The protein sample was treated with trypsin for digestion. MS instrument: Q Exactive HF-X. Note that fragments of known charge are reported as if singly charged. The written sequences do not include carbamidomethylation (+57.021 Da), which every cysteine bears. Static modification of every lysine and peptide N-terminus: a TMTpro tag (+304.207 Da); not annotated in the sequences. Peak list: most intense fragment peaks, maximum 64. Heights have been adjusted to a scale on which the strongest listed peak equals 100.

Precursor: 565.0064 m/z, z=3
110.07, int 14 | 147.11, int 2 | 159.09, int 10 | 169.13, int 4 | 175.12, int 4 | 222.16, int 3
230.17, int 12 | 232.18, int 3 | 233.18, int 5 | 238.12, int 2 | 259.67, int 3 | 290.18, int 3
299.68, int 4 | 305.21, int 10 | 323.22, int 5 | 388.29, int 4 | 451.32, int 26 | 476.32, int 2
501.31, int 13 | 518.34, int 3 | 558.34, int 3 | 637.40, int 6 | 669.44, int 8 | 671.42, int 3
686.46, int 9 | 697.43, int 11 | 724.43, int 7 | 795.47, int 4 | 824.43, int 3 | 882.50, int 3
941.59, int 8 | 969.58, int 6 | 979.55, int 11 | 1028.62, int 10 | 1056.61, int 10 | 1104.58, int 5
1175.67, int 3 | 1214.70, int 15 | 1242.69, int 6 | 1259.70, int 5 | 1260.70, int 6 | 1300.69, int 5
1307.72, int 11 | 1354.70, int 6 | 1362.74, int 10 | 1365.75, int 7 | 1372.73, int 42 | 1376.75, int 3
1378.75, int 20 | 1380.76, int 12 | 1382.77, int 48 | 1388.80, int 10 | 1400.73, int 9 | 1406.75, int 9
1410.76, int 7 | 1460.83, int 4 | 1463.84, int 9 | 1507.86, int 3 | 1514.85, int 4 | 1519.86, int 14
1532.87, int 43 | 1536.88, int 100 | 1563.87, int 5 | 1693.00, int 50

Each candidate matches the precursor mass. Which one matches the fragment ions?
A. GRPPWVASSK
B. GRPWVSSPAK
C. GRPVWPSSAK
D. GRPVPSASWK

Option: D; peptide: GRPVPSASWK. Matched b and y ions by option: 5 for A, 5 for B, 6 for C and 12 for D.

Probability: 0.99
Fragment ions: {"159.09": "W immonium", "259.67": "b2 2+", "299.68": "b3-NH3 2+", "305.21": "cleaved tag", "451.32": "y1", "501.31": "b2-NH3", "518.34": "b2", "637.40": "y2", "697.43": "b4-NH3", "724.43": "y3", "795.47": "y4", "882.50": "y5", "941.59": "a7", "969.58": "b7", "979.55": "y6", "1028.62": "a8", "1056.61": "b8", "1175.67": "y8", "1214.70": "a9", "1242.69": "b9", "1693.00": "precursor"}